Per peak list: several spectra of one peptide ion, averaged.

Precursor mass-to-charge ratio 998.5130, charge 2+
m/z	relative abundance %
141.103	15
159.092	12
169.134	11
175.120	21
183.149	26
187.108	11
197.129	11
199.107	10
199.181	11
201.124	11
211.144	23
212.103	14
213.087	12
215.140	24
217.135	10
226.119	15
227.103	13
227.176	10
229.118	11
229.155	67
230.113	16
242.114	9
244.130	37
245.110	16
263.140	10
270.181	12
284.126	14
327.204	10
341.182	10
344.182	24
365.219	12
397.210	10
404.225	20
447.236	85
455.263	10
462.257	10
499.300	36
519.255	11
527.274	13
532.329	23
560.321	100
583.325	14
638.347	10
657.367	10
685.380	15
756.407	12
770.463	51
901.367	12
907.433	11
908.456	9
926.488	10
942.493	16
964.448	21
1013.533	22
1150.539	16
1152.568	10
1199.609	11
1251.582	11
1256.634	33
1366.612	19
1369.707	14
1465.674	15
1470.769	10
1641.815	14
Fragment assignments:
| m/z | ion |
|---|---|
| 175.120 | y1 +R |
| 499.300 | y4 +PLN |
| 685.380 | y5 +W |
| 756.407 | y6 +A |
| 942.493 | y7 +W |
| 1013.533 | y8 +A |
| 1199.609 | y9 +W |
| 1256.634 | y10 +G |
| 1369.707 | y11 +L |
| 1470.769 | y12 +T |
| 1641.815 | y14 +GN |
| 242.114 | b3 +PSG |
| 159.092 | imm W |
Candidate sequences: {"PSGLGNTLGWAWAWPLNR": 0.99}
PTMs: none
Chemical formula: C94H134N26O23
Calculated mass: 1995.0115 Da

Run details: The sample was taken from Escherichia coli. The fragments were produced by HCD.